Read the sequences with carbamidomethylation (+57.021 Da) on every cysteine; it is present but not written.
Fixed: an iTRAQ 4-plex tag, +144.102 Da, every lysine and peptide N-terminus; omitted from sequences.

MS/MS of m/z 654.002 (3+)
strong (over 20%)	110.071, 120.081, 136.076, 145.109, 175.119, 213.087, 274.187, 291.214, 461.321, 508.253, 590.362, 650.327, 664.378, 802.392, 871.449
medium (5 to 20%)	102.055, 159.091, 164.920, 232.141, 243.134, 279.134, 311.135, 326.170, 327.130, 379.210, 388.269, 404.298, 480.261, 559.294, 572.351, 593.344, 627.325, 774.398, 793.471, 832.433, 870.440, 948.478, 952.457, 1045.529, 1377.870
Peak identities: y1 +K at 291.214; y2 +L at 404.298; y3 +G at 461.321; y4 +E at 590.362; y7 +DNE at 948.478; y8 +P at 1045.529; b1 +S at 232.141; b2 +F at 379.210; b3 +E at 508.253; b5 +FF at 802.392; y1-17 at 274.187; y4-18 at 572.351; a3 at 480.261; a5 at 774.398; int(PD) at 213.087; int(LPD) at 326.170; int(PDN) at 327.130; E immonium at 102.055; F immonium at 120.081; intact tag at 145.109
Top hit: SFEFFLPDNEEGLK
Probability correct: 0.99
Monoisotopic mass: 1958.9869 Da | Bonds covered: 10 of 13 | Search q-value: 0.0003

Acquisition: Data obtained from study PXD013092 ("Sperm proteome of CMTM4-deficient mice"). The sample comes from Mus musculus. Sample details: material: sperm; itraq mix: Cmtm4 knockout and wild type. Digestion protease: trypsin. Acquisition was done on Q Exactive.